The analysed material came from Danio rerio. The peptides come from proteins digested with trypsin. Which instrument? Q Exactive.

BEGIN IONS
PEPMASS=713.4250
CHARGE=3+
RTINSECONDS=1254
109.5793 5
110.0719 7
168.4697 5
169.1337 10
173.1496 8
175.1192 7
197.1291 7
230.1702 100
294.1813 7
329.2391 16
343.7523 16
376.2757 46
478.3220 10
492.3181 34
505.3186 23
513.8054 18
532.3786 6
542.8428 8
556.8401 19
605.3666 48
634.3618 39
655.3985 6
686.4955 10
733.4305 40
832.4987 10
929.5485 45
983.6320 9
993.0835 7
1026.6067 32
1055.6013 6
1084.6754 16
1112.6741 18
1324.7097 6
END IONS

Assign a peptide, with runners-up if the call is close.
(+229.16)-VK(+229.16)PAEEPPVVEEK(+229.16)
Certainty: 99%

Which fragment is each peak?
int PV-CO = 169.1337, int PV = 197.1291, whole tag = 230.1702, int PPV = 294.1813, b1 = 329.2391, b2++ = 343.7523, y1 = 376.2757, b5++ = 492.3181, y2 = 505.3186, y7++ = 513.8054, b6++ = 556.8401, b7++ = 605.3666, y3 = 634.3618, int K(+229.16)PAE = 655.3985, b2 = 686.4955, y4 = 733.4305, y5 = 832.4987, y6 = 929.5485, b5 = 983.6320, y7 = 1026.6067, a6 = 1084.6754, b6 = 1112.6741

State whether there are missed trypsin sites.
No missed cleavages.

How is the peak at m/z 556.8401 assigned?
The identity of the m/z 556.8401 peak is b6++: the first 6 residues (VKPAEE), charge 2+.

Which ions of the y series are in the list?
y1, y2, y3, y4, y5, y6 and y7.